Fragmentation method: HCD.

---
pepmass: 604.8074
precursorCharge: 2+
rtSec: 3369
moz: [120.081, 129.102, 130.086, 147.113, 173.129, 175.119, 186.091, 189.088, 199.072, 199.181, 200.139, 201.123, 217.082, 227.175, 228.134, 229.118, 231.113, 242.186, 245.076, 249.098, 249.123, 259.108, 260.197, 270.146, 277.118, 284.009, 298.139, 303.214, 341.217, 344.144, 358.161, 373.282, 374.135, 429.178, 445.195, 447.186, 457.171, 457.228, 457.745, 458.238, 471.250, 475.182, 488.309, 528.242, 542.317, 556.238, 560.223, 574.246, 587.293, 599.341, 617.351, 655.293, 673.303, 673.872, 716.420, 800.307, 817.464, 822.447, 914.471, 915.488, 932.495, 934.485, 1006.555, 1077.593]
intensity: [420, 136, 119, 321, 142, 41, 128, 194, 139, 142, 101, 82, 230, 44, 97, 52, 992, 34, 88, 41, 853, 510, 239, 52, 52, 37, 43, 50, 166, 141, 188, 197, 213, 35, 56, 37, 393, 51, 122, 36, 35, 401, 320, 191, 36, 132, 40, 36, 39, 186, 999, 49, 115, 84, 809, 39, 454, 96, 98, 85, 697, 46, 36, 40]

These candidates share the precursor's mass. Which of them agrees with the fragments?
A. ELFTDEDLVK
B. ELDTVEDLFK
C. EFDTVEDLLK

C

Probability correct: 0.99
Labelled peaks: 617.351 y5, 249.123 a2, 716.420 y6, 932.495 y8, 259.108 b2-H2O, 817.464 y7, 120.081 imm F, 475.182 b4-H2O, 147.113 y1, 488.309 y4, 260.197 y2, 217.082 DT internal, 374.135 b3-H2O, 373.282 y3, 189.088 DT-CO internal, 358.161 EDL internal, 599.341 y5-H2O, 173.129 TV-CO internal, 199.181 LL-CO internal, 344.144 VED internal, 199.072 DT-H2O internal, 129.102 y1-H2O, 457.745 y8-H2O++, 130.086 y1-NH3, 245.076 ED internal, 201.123 TV internal, 445.195 DTVE internal, 277.118 b2, 229.118 VE internal, 457.228 VEDL internal, 227.175 LL internal, 574.246 b5-H2O, 458.238 y8-NH3++, 242.186 y2-H2O